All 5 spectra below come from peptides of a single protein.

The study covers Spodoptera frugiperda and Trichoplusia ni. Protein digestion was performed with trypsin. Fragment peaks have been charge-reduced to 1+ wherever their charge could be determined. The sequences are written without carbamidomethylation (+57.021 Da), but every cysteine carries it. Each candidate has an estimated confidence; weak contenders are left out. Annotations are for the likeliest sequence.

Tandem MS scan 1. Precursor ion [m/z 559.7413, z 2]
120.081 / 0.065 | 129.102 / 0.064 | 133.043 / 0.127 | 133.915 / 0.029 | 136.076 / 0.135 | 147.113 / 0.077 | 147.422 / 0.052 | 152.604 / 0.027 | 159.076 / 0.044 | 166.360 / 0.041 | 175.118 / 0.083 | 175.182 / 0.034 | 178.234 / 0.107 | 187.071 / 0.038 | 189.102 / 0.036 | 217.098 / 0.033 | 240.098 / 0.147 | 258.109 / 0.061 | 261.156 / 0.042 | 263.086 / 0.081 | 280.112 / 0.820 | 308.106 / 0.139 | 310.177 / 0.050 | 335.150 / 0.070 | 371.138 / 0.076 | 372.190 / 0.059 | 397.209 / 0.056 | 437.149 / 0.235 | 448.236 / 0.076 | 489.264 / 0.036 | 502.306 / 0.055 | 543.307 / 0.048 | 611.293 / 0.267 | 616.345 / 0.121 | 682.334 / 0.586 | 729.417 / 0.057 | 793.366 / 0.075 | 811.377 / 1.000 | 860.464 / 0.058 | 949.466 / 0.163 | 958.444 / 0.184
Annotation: 120.081 is imm(F), 133.043 is a_1, 136.076 is imm(Y), 175.118 is y_1, 280.112 is a_2, 308.106 is b_2, 335.150 is y_2, 437.149 is b_3, 448.236 is y_3, 611.293 is y_4, 682.334 is y_5, 793.366 is y_6-H2O, 811.377 is y_6, 958.444 is y_7
Proposed peptide: CFEAYICR
Confidence: 99%

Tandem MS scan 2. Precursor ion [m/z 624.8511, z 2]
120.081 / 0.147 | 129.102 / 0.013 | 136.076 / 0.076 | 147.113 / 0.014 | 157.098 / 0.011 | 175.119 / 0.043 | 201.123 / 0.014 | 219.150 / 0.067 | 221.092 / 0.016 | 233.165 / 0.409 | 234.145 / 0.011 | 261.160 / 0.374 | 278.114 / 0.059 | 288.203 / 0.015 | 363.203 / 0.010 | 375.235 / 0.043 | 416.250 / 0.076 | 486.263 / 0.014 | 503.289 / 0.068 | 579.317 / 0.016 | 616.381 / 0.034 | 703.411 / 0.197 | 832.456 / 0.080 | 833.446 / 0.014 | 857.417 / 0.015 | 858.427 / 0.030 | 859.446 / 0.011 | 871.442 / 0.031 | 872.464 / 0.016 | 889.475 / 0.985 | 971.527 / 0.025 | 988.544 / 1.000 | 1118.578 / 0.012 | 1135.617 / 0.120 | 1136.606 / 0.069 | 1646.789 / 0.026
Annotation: 120.081 is imm(F), 129.102 is int. VG-CO, 157.098 is int. VG, 175.119 is y_1, 201.123 is int. SL, 233.165 is a_2, 261.160 is b_2, 288.203 is y_2, 375.235 is y_3, 486.263 is y_4-NH3, 503.289 is y_4, 616.381 is y_5, 703.411 is y_6, 832.456 is y_7, 889.475 is y_8, 971.527 is y_9-NH3, 988.544 is y_9, 1118.578 is y_10-NH3, 1135.617 is y_10
Proposed peptide: IFVGESLQSLR
Confidence: 99%

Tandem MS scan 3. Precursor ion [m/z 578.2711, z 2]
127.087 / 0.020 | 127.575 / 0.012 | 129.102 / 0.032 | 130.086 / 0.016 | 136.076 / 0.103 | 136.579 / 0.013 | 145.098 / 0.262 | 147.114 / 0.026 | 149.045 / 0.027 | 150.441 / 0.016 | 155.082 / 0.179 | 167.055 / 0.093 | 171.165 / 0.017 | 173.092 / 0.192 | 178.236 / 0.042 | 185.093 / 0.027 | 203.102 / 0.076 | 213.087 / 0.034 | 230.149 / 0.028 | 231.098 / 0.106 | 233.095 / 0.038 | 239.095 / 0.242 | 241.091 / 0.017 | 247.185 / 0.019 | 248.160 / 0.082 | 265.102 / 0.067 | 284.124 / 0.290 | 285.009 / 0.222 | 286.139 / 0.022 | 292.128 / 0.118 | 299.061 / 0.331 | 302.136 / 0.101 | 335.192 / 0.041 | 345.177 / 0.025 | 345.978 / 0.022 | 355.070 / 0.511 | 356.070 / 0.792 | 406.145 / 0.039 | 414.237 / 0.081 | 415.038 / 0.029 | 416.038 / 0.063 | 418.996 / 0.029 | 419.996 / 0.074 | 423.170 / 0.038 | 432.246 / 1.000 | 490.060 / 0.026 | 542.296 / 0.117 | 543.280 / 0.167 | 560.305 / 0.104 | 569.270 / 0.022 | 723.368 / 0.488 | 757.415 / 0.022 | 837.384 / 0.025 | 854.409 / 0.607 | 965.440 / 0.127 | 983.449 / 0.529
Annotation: 129.102 is y_1-H2O, 130.086 is y_1-NH3, 136.076 is imm(Y), 145.098 is a_2, 147.114 is y_1, 155.082 is b_2-H2O, 173.092 is b_2, 185.093 is int. PS, 203.102 is int. TE-CO, 213.087 is int. TE-H2O, 230.149 is y_2-H2O, 231.098 is int. TE, 248.160 is y_2, 284.124 is b_3-H2O, 286.139 is int. PST, 292.128 is int. YQ, 302.136 is b_3, 335.192 is y_3, 414.237 is y_4-H2O, 423.170 is int. MYQ, 432.246 is y_4, 542.296 is y_5-H2O, 543.280 is y_5-NH3, 560.305 is y_5, 569.270 is precursor-H2O++, 723.368 is y_6, 837.384 is y_7-NH3, 854.409 is y_7, 965.440 is y_8-H2O, 983.449 is y_8
Proposed peptide: ATEMYQPSTK
Confidence: 99%

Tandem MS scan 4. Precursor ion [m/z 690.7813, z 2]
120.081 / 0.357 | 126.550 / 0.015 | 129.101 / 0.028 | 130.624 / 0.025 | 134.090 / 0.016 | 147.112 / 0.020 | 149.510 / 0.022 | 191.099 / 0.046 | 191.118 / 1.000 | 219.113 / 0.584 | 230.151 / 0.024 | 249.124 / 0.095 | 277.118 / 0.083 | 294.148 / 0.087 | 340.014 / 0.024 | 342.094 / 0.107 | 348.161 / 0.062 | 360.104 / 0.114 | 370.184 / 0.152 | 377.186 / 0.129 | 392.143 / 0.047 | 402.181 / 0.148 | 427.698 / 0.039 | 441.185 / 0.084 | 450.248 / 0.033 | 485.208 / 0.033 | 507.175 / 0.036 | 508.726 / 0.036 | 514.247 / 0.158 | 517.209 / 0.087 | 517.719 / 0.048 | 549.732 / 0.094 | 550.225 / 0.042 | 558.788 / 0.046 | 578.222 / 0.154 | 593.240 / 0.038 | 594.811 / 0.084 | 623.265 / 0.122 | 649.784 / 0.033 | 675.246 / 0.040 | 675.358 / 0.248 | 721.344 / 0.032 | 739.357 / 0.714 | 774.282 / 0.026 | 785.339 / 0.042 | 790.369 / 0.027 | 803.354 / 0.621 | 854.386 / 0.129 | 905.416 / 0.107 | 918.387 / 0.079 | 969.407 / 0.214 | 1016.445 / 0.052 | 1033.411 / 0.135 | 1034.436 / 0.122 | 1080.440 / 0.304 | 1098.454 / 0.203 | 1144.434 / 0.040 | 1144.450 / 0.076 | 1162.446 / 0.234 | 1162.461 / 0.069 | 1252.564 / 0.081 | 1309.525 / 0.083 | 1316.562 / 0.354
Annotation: 120.081 is imm(F), 129.101 is y_1-H2O, 147.112 is y_1, 191.118 is a_2, 219.113 is b_2, 230.151 is y_2-CH4SO, 277.118 is y_2-NH3, 294.148 is y_2, 342.094 is int. EDD-H2O, 348.161 is b_3, 360.104 is int. EDD, 370.184 is y_6-CH4SO++, 377.186 is y_3-CH4SO, 392.143 is int. FED, 402.181 is y_6++, 441.185 is y_3, 485.208 is y_8-CH4SO++, 507.175 is int. FEDD, 514.247 is y_4-CH4SO, 517.209 is y_8++, 739.357 is y_6-CH4SO, 803.354 is y_6, 854.386 is y_7-CH4SO, 918.387 is y_7, 969.407 is y_8-CH4SO, 1033.411 is y_8, 1098.454 is y_9-CH4SO, 1144.434 is y_9-H2O, 1162.446 is y_9, 1309.525 is y_10
Proposed peptide: AFEDDPQHM(ox)M(ox)K
Confidence: 99%

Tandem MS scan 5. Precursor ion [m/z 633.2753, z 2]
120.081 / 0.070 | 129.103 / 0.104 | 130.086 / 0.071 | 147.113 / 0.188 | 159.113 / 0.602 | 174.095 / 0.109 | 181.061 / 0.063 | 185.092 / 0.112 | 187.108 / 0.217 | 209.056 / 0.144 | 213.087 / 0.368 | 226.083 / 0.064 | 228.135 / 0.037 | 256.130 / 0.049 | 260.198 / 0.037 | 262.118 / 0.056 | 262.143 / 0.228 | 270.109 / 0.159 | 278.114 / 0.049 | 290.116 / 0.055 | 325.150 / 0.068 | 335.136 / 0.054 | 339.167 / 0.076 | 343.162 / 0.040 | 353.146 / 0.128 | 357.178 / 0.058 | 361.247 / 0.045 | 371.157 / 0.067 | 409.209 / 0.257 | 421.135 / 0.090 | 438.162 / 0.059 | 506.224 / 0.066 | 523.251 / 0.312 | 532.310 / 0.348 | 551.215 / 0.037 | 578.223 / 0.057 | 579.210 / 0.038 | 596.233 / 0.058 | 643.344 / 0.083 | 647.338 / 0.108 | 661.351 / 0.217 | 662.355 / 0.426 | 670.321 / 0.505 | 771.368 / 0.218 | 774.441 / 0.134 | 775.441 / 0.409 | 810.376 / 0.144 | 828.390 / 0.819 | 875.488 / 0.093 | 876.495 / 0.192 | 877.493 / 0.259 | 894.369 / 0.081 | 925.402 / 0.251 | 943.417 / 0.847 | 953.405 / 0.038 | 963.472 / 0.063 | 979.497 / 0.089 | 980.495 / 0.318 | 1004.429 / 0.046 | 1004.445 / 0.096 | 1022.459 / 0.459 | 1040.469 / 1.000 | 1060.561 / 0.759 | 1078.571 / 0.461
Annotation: 120.081 is imm(F), 129.103 is y_1-H2O, 130.086 is y_1-NH3, 147.113 is y_1, 185.092 is int. PD-CO, 209.056 is b_2-NH3, 213.087 is int. PD, 226.083 is b_2, 262.118 is int. FN, 262.143 is y_2, 270.109 is int. PDG, 371.157 is int. PDGT, 409.209 is y_3, 421.135 is b_4-NH3, 438.162 is b_4, 506.224 is y_4-NH3, 523.251 is y_4, 578.223 is b_6-H2O, 579.210 is b_6-NH3, 596.233 is b_6, 670.321 is y_5, 771.368 is y_6, 810.376 is y_7-H2O, 828.390 is y_7, 925.402 is y_8-H2O, 943.417 is y_8, 1022.459 is y_9-H2O, 1040.469 is y_9
Proposed peptide: (pyro)-QNPDGTFNFDK
Confidence: 99%

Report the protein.
Dipeptidyl peptidase 3 (LOC113495042, A0A7E5VMK3, Trichoplusia ni).

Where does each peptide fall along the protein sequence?
IFVGESLQSLR (113-123), AFEDDPQHMMK (179-189), CFEAYICR (239-246), QNPDGTFNFDK (503-513), ATEMYQPSTK (594-603).

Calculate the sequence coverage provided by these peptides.
The sequence coverage is 51 of 771 residues, equal to 7%.